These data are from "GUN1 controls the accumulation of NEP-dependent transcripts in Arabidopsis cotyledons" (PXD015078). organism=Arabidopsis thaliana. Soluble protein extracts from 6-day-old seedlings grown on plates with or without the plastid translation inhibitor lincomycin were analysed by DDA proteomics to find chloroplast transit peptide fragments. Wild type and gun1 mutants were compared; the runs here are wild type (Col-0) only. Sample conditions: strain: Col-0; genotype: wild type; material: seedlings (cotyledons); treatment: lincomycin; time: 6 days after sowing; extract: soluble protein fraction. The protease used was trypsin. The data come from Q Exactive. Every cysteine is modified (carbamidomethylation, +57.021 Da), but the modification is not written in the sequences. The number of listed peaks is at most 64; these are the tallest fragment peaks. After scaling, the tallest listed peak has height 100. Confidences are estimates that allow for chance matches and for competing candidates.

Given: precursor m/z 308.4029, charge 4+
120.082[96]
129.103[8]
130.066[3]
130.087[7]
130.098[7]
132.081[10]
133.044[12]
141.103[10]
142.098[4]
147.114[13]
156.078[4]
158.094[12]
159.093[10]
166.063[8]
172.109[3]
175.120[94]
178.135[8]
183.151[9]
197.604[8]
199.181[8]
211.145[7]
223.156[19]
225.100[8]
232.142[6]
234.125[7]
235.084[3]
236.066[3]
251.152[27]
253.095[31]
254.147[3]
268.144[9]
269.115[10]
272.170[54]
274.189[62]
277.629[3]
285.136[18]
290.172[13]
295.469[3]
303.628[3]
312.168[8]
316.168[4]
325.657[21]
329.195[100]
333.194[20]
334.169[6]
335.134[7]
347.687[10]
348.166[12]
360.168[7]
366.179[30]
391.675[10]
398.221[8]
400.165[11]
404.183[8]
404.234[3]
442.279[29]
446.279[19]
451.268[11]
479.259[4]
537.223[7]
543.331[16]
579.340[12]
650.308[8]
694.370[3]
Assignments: 175.120 (y1); 274.189 (y2); 251.152 (b2); 398.221 (b3); 268.144 (b4++); 650.308 (b5); 325.657 (b5++); 158.094 (y1-NH3); 404.234 (y3-NH3); 223.156 (a2); 400.165 (FHD internal); 537.223 (HFHD internal); 120.082 (immonium F); 133.044 (immonium C(cam))
Shortlist:
* LHFHDCFVR (0.99)
Error: +4.9 ppm
Share of listed intensity explained: 39%
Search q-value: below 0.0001
Stretches of unproven order: L1-H2, C6-F7